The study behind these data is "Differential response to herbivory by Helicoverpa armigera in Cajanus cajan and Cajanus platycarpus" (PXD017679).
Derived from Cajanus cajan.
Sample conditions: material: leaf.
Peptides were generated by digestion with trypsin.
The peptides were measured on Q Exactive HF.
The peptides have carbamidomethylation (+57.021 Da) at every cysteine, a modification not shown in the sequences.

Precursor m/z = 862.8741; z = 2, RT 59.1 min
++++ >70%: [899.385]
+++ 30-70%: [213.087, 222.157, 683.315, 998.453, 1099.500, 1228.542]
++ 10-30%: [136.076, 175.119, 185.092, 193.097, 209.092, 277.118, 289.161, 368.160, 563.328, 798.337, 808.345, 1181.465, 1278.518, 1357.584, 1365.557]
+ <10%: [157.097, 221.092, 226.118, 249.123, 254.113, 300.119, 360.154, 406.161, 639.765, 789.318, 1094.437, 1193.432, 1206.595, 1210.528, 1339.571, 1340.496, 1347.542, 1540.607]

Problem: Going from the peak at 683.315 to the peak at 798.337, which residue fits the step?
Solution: Between the peaks lies a gap of 115.022, matching aspartate (D), for which the residue mass is 115.027.

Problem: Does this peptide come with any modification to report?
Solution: The answer is no.

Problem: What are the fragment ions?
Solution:
175.119  y(1) +R
683.315  y(6)
798.337  y(7) +D
899.385  y(8) +T
998.453  y(9) +V
1099.500  y(10) +T
1228.542  y(11) +E
1357.584  y(12) +E
221.092  b(2) +GY
368.160  b(3) +F
1210.528  y(11)-18
1339.571  y(12)-18
808.345  b(7)-18
193.097  a(2)
249.123  int. FE-28
277.118  int. FE
406.161  int. FEE
136.076  Imm-Y

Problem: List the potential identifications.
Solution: GYFEETVTDSSGNYR
Confidence in the match: 99%

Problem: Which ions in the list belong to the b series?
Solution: b2 and b3.